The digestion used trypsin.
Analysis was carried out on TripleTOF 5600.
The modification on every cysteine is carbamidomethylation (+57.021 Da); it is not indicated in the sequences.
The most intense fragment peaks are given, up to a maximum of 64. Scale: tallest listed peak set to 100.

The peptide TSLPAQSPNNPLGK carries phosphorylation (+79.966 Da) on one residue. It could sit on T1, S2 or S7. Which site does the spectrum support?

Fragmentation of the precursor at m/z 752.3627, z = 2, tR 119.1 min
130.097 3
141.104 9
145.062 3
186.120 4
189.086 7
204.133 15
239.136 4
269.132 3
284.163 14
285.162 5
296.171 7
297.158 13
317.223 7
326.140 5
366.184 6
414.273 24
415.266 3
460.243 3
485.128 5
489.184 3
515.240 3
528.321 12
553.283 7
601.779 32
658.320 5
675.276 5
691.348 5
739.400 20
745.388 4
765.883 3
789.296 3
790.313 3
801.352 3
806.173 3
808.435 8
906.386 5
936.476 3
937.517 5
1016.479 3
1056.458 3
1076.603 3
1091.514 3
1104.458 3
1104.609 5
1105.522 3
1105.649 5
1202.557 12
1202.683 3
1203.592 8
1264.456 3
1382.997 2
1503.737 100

site: S7 | peptide: TSLPAQS[Phospho]PNNPLGK. With the modification on S7 there is a fit to b2 at 189.086, y11(2+) at 601.779 and y11 at 1202.557; with it on S2 there is not. The ions b2 at 189.086, y11(2+) at 601.779 and y11 at 1202.557 fit S7 and not T1.

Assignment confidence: very strong
Peaks accounted for: y11(2+) (601.779), y4 (414.273), y7 (739.400), y2 (204.133), b3-18 (284.163), y11 (1202.557), y5 (528.321), y8-98 (808.435), b2 (189.086), y3 (317.223), y12(2+) (658.320), y9-98 (936.476), y10 (1105.522)